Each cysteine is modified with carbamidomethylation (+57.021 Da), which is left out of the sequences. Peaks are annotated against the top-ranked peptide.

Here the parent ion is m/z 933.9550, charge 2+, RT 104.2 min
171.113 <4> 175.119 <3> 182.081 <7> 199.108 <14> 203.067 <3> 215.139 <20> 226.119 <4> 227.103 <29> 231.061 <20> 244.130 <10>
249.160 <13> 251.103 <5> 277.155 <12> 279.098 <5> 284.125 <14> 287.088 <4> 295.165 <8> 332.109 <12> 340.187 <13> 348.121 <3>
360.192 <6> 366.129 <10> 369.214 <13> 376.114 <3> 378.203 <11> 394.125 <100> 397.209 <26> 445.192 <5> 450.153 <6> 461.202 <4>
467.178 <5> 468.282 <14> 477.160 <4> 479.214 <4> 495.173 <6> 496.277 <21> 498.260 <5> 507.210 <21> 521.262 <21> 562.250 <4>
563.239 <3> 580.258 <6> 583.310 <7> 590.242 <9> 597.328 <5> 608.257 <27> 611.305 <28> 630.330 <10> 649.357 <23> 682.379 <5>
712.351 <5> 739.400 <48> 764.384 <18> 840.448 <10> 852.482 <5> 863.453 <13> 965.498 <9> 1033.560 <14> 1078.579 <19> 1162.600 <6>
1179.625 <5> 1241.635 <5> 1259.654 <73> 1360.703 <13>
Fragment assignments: y_1 +Y at 182.081 | y_2 +L at 295.165 | y_4 +PE at 521.262 | y_5 +K at 649.357 | y_6 +D at 764.384 | y_7 +V at 863.453 | y_9 +GL at 1033.560 | y_10 +E at 1162.600 | y_11 +P at 1259.654 | y_11 2+ at 630.330 | y_12 +T at 1360.703 | b_2 +DD at 231.061 | b_3 +Y at 394.125 | b_4 +L at 507.210 | b_5 +T at 608.257 | y_2-H2O at 277.155 | y_11-H2O at 1241.635 | b_3-H2O at 376.114 | b_5-H2O at 590.242 | a_2 at 203.067 | a_3 at 366.129 | a_4 at 479.214 | a_5 at 580.258 | int(GL) at 171.113 | int(TP) at 199.108 | int(LT) at 215.139 | int(PE) at 227.103 | int(DK) at 244.130 | int(DY-CO) at 251.103 | int(DY) at 279.098 | int(PEG) at 284.125 | int(PEL) at 340.187 | int(YLT-H2O) at 360.192 | int(YLT) at 378.203 | int(PEGL) at 397.209 | int(KPEL) at 468.282 | int(PEGLV) at 496.277 | int(PEGLVD) at 611.305
Rank 1: DDYLTPEGLVDKPELY
Confidence: 99%
PTMs: none
Chemical formula: C85H127N17O30
Theoretical neutral mass: 1865.8935 Da
Explained intensity: 75%
Backbone bonds with an ion: 12 of 15
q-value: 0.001
Order taken from the database: G8-L9, P13-E14

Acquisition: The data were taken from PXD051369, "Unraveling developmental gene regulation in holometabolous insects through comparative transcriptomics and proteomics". The analysed material came from Bombyx mori. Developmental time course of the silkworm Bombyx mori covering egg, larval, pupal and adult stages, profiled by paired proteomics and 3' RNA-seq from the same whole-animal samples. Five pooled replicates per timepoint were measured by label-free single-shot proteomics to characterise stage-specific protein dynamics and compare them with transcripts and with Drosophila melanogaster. Recorded for this sample: material: whole animal; time: egg, freshly laid (white); stage: egg. Protease: trypsin. Which instrument and fragmentation? Orbitrap Exploris 480 and HCD.